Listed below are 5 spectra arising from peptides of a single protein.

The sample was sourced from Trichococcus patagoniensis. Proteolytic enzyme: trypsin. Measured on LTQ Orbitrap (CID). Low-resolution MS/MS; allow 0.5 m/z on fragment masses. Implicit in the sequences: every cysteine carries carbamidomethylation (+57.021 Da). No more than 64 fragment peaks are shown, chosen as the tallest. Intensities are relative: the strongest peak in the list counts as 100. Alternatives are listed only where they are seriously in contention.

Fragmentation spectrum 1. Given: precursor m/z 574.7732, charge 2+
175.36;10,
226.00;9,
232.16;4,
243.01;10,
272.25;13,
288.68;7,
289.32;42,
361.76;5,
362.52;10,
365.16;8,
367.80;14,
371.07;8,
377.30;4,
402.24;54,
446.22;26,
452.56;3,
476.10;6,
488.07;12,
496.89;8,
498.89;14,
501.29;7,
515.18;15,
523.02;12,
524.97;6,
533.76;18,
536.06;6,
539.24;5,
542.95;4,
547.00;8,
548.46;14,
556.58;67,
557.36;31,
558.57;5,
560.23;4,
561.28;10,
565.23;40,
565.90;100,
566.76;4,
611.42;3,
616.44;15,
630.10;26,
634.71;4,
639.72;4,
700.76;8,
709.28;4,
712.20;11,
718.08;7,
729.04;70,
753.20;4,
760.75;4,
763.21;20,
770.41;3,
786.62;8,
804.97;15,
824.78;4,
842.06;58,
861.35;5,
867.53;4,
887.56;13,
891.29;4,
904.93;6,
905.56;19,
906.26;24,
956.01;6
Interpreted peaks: 175.36: y_1 +R, 289.32: y_2 +N, 402.24: y_3 +I, 616.44: y_5 +DV, 763.21: y_6 +M[Oxidation], 446.22: y_7(2+) +Q, 272.25: y_2-NH3, 515.18: b_4-H2O, 565.90: prec-H2O(2+)
Peptide: EQQM[Oxidation]DVINR (almost certain)

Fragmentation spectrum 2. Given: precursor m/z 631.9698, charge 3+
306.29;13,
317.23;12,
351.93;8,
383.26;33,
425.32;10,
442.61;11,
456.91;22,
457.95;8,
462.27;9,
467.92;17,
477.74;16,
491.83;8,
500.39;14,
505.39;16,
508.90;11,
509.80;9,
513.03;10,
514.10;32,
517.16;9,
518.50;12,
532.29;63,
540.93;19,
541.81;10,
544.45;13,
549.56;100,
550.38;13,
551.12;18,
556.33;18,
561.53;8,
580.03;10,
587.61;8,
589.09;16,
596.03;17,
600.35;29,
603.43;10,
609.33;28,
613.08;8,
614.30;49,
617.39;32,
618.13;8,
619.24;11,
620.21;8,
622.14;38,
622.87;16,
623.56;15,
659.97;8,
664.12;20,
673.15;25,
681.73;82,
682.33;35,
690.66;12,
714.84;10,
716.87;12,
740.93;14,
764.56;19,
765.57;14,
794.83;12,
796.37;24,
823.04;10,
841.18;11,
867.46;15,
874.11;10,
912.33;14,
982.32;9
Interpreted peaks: 306.29: y_2 +MR, 532.29: y_4 +PE, 796.37: y_6 +YT, 867.46: y_7 +A, 982.32: y_8 +D, 491.83: y_8(2+), 764.56: y_13(2+), 609.33: b_5, 383.26: b_7(2+) +GV, 456.91: b_8(2+) +F, 514.10: b_9(2+) +D, 549.56: b_10(2+) +A, 681.73: b_12(2+) +YT, 794.83: b_14(2+) +PE
Peptide: KTHNQGVFDAYTPEMR (almost certain)

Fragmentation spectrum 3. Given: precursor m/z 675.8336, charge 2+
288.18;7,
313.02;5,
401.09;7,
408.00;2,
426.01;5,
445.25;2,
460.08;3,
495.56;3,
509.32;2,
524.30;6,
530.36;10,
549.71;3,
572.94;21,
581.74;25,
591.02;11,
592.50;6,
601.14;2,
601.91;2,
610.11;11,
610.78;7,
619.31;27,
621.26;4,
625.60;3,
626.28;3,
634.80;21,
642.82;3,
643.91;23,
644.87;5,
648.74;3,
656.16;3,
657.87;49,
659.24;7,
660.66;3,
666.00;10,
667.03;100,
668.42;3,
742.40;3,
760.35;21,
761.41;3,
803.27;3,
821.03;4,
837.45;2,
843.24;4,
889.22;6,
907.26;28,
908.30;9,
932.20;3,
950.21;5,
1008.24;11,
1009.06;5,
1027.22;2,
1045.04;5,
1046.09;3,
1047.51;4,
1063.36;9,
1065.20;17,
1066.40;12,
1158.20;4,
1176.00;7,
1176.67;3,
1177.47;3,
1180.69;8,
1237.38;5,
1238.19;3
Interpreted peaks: 288.18: y_2 +IR, 401.09: y_3 +I, 530.36: y_4 +E, 659.24: y_5 +E, 760.35: y_6 +T, 907.26: y_7 +M[Oxidation], 1008.24: y_8 +T, 1065.20: y_9 +G, 1237.38: y_11 +GD, 619.31: y_11(2+), 591.02: b_6, 950.21: b_9 +TEE, 1063.36: b_10 +I, 742.40: y_6-H2O, 1047.51: y_9-H2O, 581.74: y_10-H2O(2+), 610.11: y_11-H2O(2+), 426.01: b_5-H2O, 572.94: b_6-H2O, 803.27: b_8-H2O, 932.20: b_9-H2O, 667.03: prec-H2O(2+), 761.41: y_6 iso1, 908.30: y_7 iso1, 1009.06: y_8 iso1, 1238.19: y_11 iso1
Peptide: IGDGTM[Oxidation]TEEIIR (almost certain)

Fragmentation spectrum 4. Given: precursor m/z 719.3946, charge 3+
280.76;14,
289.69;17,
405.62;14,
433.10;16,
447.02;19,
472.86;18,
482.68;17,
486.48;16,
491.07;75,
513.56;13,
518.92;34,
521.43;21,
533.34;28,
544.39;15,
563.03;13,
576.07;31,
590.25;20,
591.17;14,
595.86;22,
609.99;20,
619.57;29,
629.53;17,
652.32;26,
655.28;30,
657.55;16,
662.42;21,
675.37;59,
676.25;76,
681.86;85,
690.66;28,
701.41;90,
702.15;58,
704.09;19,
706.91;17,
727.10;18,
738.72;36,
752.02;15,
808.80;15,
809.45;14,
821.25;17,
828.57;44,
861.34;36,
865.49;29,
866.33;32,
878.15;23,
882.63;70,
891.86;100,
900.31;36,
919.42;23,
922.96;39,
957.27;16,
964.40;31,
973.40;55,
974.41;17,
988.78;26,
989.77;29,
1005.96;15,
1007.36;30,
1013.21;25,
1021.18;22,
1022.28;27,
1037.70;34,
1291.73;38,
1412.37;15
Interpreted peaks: 919.42: y_8, 1291.73: y_12, 973.40: y_17(2+), 1022.28: y_18(2+) +P, 681.86: y_18(3+), 865.49: b_7, 491.07: b_8(2+) +D, 1037.70: b_9 +G, 576.07: b_10(2+) +I, 619.57: b_11(2+) +S, 676.25: b_12(2+) +N, 727.10: b_13(2+) +T, 900.31: b_16(2+) +FSI, 957.27: b_17(2+) +I, 1005.96: b_18(2+) +P, 1013.21: y_18-H2O(2+)
Peptide: IPYKYSLDGISNTFSIIPK (almost certain)

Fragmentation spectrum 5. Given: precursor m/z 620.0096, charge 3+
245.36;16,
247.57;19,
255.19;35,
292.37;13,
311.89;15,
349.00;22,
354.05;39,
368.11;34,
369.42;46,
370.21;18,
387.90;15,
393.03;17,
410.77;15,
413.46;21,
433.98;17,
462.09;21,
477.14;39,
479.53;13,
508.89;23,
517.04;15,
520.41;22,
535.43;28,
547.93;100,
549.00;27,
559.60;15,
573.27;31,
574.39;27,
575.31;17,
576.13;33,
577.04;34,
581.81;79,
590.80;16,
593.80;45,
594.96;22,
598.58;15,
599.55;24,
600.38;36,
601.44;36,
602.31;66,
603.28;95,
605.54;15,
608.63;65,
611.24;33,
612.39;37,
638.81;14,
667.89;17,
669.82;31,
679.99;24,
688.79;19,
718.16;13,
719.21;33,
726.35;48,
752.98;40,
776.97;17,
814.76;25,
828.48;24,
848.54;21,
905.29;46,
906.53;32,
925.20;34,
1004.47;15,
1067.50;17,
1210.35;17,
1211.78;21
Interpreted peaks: 719.21: y_6, 905.29: y_8 +SV, 369.42: y_10(3+) +LS, 688.79: y_13(2+) +LAS, 752.98: y_15(2+) +GA, 547.93: y_16(3+) +H, 581.81: y_17(3+) +T, 354.05: b_3 +DTH, 410.77: b_4 +G, 433.98: b_9(2+), 477.14: b_10(2+) +S, 1210.35: b_13 +SVA, 605.54: b_13(2+), 669.82: b_14(2+) +K, 726.35: b_15(2+) +I, 517.04: b_16(3+) +P, 393.03: b_4-H2O, 577.04: b_6-H2O
Peptide: DTHGALASLSSVAKIPYK (almost certain)

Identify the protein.
Formate acetyltransferase (C8U37_10827, A0A2T5IKY9).

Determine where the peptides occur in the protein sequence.
KTHNQGVFDAYTPEMR (135-150), IGDGTMTEEIIR (196-207), DTHGALASLSSVAKIPYK (628-645), IPYKYSLDGISNTFSIIPK (642-660), EQQMDVINR (728-736).

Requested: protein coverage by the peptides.
Of 742 residues, they cover 70 (9%).